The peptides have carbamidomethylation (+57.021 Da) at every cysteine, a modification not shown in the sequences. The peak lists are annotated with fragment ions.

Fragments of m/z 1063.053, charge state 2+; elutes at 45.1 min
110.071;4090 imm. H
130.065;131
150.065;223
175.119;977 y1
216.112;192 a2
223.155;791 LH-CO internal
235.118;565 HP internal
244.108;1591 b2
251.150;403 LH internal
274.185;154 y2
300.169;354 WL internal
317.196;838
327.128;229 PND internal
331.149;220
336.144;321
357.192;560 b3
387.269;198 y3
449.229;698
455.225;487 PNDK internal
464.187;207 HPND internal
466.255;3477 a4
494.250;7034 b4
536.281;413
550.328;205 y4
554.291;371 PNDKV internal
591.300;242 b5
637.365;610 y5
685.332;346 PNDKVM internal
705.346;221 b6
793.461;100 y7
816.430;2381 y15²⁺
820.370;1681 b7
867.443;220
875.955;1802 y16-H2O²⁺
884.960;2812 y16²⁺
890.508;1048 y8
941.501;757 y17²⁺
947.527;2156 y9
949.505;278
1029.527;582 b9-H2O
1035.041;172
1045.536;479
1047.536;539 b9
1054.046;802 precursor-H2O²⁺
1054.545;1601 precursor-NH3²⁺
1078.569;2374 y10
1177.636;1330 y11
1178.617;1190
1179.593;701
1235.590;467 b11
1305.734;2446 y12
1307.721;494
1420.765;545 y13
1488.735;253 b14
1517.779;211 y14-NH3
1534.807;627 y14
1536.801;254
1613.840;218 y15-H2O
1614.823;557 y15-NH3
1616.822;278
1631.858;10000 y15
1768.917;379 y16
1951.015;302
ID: GWLHPNDKVMGPGVSYLVR
Match probability: 99%
Monoisotopic mass: 2124.0939 Da
Intensity explained: 89%
Bond coverage: 16 of 18
Protein: SHC-transforming protein 1 (SHC1, P29353)
Position in protein: 147-165
Neutral mass: 2124.091 Da
Residues whose order the peaks leave open: G1-W2, G13-V14

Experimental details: Source organism: Homo sapiens. Cleavage enzyme: trypsin. Fragmentation = HCD.